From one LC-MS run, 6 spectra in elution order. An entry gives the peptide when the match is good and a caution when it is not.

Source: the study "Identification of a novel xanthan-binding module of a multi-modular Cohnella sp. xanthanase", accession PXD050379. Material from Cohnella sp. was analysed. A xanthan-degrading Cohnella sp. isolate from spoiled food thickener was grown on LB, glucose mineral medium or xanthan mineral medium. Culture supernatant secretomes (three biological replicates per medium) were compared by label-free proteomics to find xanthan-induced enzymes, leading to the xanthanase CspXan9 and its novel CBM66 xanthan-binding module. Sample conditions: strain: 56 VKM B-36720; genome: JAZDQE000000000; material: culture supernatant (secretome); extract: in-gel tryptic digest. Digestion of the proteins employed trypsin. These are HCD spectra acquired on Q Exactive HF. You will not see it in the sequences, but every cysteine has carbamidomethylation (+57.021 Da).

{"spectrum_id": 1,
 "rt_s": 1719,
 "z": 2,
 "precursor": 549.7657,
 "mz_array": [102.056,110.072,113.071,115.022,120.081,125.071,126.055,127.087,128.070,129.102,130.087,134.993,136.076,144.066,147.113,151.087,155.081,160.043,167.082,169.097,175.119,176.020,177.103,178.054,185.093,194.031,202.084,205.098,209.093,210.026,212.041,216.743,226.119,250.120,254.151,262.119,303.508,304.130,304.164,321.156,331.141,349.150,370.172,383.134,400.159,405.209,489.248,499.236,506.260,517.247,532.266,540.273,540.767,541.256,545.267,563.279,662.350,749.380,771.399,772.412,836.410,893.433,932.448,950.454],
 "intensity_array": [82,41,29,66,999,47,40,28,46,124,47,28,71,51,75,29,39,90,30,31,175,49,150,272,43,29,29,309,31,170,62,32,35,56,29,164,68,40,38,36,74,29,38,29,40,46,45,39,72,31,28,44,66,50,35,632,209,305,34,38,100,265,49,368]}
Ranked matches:
1. FGGSSVGTTER with an M+1 precursor (near certain, 99%)
Modified residues: none | Monoisotopic mass: 1096.5149 Da | Matched intensity: 65%
Ion assignments:
* 102.056 = Imm-E
* 120.081 = Imm-F
* 175.119 = y1
* 177.103 = a2
* 202.084 = GGS internal
* 205.098 = b2
* 262.119 = b3
* 304.164 = y2
* 321.156 = a4
* 331.141 = b4-H2O
* 349.150 = b4
* 405.209 = y3
* 506.260 = y4
* 517.247 = b6-H2O
* 545.267 = y5-H2O
* 563.279 = y5
* 662.350 = y6
* 749.380 = y7
* 836.410 = y8
* 893.433 = y9
* 932.448 = y10-H2O
* 950.454 = y10

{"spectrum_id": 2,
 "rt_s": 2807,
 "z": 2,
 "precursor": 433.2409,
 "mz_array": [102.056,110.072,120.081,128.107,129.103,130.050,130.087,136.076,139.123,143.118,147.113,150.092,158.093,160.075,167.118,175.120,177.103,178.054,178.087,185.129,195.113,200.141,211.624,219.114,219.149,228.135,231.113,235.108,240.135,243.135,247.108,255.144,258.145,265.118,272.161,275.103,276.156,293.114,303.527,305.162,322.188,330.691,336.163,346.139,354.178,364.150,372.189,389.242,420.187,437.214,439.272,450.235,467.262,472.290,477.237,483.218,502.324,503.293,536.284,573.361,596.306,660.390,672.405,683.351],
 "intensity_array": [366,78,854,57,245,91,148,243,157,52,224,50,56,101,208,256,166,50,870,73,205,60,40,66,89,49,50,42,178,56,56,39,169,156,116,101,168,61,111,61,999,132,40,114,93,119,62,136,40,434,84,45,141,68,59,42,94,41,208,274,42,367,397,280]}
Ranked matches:
1. [+42.0106]-YSALIEK (very likely, 85%)
Modified residues: acetylation on the N-terminus | Monoisotopic mass: 864.4593 Da | Matched intensity: 49% | Protein match: Small ribosomal subunit protein uS15 (rpsO, A0ABT6TJP5) | Protein positions: 78-84
Ion assignments:
* 102.056 = Imm-E
* 129.103 = y1-H2O
* 130.087 = y1-NH3
* 136.076 = Imm-Y
* 147.113 = y1
* 178.087 = a1
* 185.129 = AL internal
* 243.135 = IE internal
* 258.145 = y2-H2O
* 265.118 = a2
* 272.161 = SAL internal
* 275.103 = b2-H2O
* 276.156 = y2
* 293.114 = b2
* 322.188 = y6-NH3²⁺
* 346.139 = b3-H2O
* 364.150 = b3
* 389.242 = y3
* 477.237 = b4
* 502.324 = y4
* 573.361 = y5
* 660.390 = y6

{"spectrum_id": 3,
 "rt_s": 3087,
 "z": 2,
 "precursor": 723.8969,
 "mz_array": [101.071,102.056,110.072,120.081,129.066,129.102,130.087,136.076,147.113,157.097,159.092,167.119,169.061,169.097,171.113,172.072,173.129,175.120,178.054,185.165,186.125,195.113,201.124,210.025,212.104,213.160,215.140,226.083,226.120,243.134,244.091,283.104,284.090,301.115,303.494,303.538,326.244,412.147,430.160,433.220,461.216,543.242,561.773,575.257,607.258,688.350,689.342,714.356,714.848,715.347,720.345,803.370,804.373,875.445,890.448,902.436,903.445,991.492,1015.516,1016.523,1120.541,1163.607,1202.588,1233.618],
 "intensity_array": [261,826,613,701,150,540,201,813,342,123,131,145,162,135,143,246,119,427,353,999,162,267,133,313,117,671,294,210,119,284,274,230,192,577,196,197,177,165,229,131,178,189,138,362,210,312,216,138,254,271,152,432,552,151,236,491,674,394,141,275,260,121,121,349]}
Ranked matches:
1. VILETGLLSDEEK with an M+1 precursor (near certain, 99%)
Modified residues: none | Monoisotopic mass: 1444.7661 Da | Matched intensity: 28% | Protein match: Deoxyribose-phosphate aldolase (deoC, A0ABT6TCI3) | Protein positions: 137-149
Ion assignments:
* 102.056 = Imm-E
* 129.102 = y1-H2O
* 130.087 = y1-NH3
* 147.113 = y1
* 185.165 = a2
* 213.160 = b2
* 326.244 = b3
* 607.258 = y5
* 720.345 = y6
* 890.448 = y8
* 991.492 = y9
* 1120.541 = y10
* 1233.618 = y11

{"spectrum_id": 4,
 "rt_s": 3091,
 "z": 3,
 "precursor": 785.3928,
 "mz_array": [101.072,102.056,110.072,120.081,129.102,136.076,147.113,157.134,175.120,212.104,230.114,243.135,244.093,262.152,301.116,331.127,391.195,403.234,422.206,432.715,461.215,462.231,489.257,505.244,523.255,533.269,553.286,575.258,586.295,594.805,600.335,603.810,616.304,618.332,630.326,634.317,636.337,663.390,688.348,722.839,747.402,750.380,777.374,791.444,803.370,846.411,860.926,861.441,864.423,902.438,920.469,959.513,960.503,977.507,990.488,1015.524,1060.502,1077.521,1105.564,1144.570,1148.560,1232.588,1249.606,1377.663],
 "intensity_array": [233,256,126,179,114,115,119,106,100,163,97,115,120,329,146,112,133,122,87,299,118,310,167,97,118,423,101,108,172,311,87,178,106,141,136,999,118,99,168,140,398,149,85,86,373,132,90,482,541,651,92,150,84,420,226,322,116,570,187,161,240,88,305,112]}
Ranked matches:
1. [+42.0106]-LEHTINNLQTASENLTAAESR (likely, 70%)
Ion assignments:
* 101.072 = Imm-Q
* 102.056 = Imm-E
* 110.072 = Imm-H
* 175.120 = y1
* 212.104 = QT-H2O internal
* 230.114 = QT internal
* 244.093 = EN internal
* 262.152 = y2
* 331.127 = SEN internal
* 391.195 = y3
* 422.206 = b3
* 432.715 = b7²⁺
* 462.231 = y4
* 489.257 = b8²⁺
* 505.244 = b4-H2O
* 523.255 = b4
* 533.269 = y5
* 553.286 = b9²⁺
* 594.805 = b10-H2O²⁺
* 603.810 = b10²⁺
* 616.304 = y6-H2O
* 618.332 = b5-H2O
* 630.326 = b11-H2O²⁺
* 634.317 = y6
* 636.337 = b5
* 747.402 = y7
* 750.380 = b6
* 846.411 = b7-H2O
* 860.926 = b15²⁺
* 861.441 = y8
* 864.423 = b7
* 977.507 = b8
* 990.488 = y9
* 1060.502 = y10-NH3
* 1077.521 = y10
* 1105.564 = b9
* 1148.560 = y11
* 1232.588 = y12-NH3
* 1249.606 = y12
* 1377.663 = y13

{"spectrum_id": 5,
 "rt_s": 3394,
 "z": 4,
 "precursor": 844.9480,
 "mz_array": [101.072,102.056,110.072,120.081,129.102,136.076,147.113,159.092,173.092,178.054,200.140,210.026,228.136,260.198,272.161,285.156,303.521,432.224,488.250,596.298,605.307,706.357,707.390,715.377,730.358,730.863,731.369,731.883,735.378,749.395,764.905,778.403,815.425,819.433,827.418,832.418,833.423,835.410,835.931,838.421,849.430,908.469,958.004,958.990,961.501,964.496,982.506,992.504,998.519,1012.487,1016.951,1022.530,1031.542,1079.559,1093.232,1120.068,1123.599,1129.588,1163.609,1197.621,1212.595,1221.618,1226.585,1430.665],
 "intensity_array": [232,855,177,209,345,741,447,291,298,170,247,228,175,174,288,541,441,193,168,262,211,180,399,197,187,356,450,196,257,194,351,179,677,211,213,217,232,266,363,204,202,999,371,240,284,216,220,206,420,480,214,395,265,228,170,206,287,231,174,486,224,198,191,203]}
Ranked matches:
1. VGQVTNYDKLTLEVWTDGSIRPEEAVSLGAK with an M+1 precursor (likely, 80%)
2. VGQVTN[+0.9840]YDKLTLEVWTDGSIRPEEAVSLGAK (long shot, 5%)
Deamidation and a 13C precursor both add about 1 Da.
Ion assignments for the leading candidate:
* 101.072 = Imm-Q
* 102.056 = Imm-E
* 129.102 = a2
* 136.076 = Imm-Y
* 147.113 = y1
* 159.092 = Imm-W
* 200.140 = y2-H2O
* 285.156 = b3
* 707.390 = y14²⁺
* 764.905 = y15²⁺
* 815.425 = y16²⁺
* 908.469 = y17²⁺
* 958.004 = y18²⁺
* 964.496 = y26³⁺
* 1022.530 = y19²⁺
* 1129.588 = y21²⁺

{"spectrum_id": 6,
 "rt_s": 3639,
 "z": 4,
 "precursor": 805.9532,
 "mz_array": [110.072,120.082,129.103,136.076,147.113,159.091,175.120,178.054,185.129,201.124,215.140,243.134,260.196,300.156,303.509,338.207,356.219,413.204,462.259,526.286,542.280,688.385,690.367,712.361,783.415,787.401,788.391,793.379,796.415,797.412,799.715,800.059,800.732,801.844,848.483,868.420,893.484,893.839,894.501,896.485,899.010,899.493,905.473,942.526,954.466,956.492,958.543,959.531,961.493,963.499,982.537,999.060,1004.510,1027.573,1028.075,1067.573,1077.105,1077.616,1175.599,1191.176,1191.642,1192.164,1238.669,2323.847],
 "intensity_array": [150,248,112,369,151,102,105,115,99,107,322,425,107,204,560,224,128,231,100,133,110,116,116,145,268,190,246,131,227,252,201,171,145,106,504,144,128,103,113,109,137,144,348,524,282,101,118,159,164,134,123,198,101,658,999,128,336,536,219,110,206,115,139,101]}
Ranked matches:
1. ELIADPSIDIVGISTPNLYHSEIAIAALRK with an M+1 precursor (very likely, 90%)
Modified residues: none | Monoisotopic mass: 3218.7551 Da | Matched intensity: 52% | Protein match: Gfo/Idh/MocA family oxidoreductase (KB449_13415, A0ABT6TJ47) | Protein positions: 59-88
Ion assignments:
* 110.072 = Imm-H
* 129.103 = y1-H2O
* 136.076 = Imm-Y
* 147.113 = y1
* 215.140 = a2
* 243.134 = b2
* 300.156 = IAD internal
* 338.207 = b3-H2O
* 356.219 = b3
* 413.204 = DPSI internal
* 526.286 = PSIDI internal
* 542.280 = b5
* 848.483 = y15²⁺
* 893.484 = y25³⁺
* 899.010 = y16²⁺
* 942.526 = y17²⁺
* 954.466 = b9
* 999.060 = y18²⁺
* 1027.573 = y19²⁺
* 1028.075 = y19²⁺ 13C
* 1067.573 = b10
* 1077.105 = y20²⁺
* 1077.616 = y20²⁺ 13C
* 1191.176 = y22²⁺